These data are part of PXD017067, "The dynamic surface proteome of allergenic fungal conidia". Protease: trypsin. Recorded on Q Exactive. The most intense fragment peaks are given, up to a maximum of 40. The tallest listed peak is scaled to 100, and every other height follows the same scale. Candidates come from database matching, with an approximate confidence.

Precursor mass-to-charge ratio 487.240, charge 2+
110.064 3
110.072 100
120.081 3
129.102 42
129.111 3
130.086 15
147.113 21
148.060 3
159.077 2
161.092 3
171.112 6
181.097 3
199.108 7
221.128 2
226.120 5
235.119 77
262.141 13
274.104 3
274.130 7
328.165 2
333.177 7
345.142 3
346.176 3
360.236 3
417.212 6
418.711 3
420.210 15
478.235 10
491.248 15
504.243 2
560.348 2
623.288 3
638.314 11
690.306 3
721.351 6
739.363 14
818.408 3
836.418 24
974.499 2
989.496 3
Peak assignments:
110.072 → imm. H
120.081 → imm. F
129.102 → y1-H2O
130.086 → y1-NH3
147.113 → y1
159.077 → int(AS)
171.112 → int(PT-CO)
181.097 → int(PT-H2O)
199.108 → int(PT)
235.119 → b2
262.141 → y2
274.104 → int(SAD)
328.165 → int(PTF-H2O)
333.177 → y3
345.142 → int(ASAD)
346.176 → int(PTF)
417.212 → int(PTFA)
418.711 → y8²⁺
420.210 → y4
478.235 → p-H2O²⁺
491.248 → y5
504.243 → int(PTFAS)
623.288 → b6-H2O
638.314 → y6
721.351 → y7-H2O
739.363 → y7
818.408 → y8-H2O
836.418 → y8
Likeliest peptide: HPTFASADK (high, 99%)
Modifications: none | Elemental formula: C43H64N12O14 | Share of listed intensity explained: 91% | Cleavages seen: 8 of 8 | Measured neutral mass: 972.465 Da